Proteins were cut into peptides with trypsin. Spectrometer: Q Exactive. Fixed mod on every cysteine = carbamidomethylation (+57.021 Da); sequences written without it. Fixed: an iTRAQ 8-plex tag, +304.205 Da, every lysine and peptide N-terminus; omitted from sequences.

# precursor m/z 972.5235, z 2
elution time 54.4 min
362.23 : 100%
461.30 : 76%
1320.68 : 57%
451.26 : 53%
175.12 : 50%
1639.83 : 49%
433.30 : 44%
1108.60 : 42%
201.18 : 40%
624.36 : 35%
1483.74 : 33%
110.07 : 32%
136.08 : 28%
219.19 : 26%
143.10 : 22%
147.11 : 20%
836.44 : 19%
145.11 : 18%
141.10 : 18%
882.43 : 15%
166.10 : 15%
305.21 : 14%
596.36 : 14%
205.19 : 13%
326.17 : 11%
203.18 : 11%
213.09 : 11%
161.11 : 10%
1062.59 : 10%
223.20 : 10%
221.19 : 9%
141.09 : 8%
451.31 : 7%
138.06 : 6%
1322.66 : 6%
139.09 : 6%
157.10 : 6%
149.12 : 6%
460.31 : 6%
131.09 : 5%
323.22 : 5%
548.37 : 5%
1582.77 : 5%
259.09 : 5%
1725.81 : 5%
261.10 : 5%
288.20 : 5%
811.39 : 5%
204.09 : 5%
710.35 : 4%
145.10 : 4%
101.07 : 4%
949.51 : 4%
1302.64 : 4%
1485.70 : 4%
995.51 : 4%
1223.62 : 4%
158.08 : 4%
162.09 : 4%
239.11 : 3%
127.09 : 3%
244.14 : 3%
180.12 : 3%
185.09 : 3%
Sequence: GVYPDLLATSGDYLR (confidence 0.99)
Modifications: only the fixed ones
Molecular formula: C81[13C]7H138N21[15N]O27
Bond coverage: 12 of 14
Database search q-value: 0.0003
Order not shown by the fragments: S10-D12
Ions assigned:
362.23 : 100% "b1"
461.30 : 76% "b2"
1320.68 : 57% "y12"
451.26 : 53% "y3"
175.12 : 50% "y1"
1639.83 : 49% "?"
433.30 : 44% "a2"
1108.60 : 42% "y10"
201.18 : 40% "?"
624.36 : 35% "b3"
1483.74 : 33% "y13"
110.07 : 32% "?"
136.08 : 28% "imm Y"
219.19 : 26% "?"
143.10 : 22% "?"
147.11 : 20% "?"
836.44 : 19% "b5"
145.11 : 18% "?"
141.10 : 18% "?"
882.43 : 15% "y8"
166.10 : 15% "?"
305.21 : 14% "?"
596.36 : 14% "a3"
205.19 : 13% "?"
326.17 : 11% "internal-PDL"
203.18 : 11% "?"
213.09 : 11% "internal-PD"
161.11 : 10% "?"
1062.59 : 10% "b7"
223.20 : 10% "?"
221.19 : 9% "?"
141.09 : 8% "?"
451.31 : 7% "?"
138.06 : 6% "?"
1322.66 : 6% "?"
139.09 : 6% "?"
157.10 : 6% "?"
149.12 : 6% "?"
460.31 : 6% "?"
131.09 : 5% "?"
323.22 : 5% "?"
548.37 : 5% "?"
1582.77 : 5% "?"
259.09 : 5% "?"
1725.81 : 5% "?"
261.10 : 5% "?"
288.20 : 5% "y2"
811.39 : 5% "y7"
204.09 : 5% "?"
710.35 : 4% "y6"
145.10 : 4% "?"
101.07 : 4% "?"
949.51 : 4% "b6"
1302.64 : 4% "y12-H2O"
1485.70 : 4% "?"
995.51 : 4% "y9"
1223.62 : 4% "y11"
158.08 : 4% "?"
162.09 : 4% "?"
239.11 : 3% "?"
127.09 : 3% "?"
244.14 : 3% "?"
180.12 : 3% "?"
185.09 : 3% "internal-PD-CO"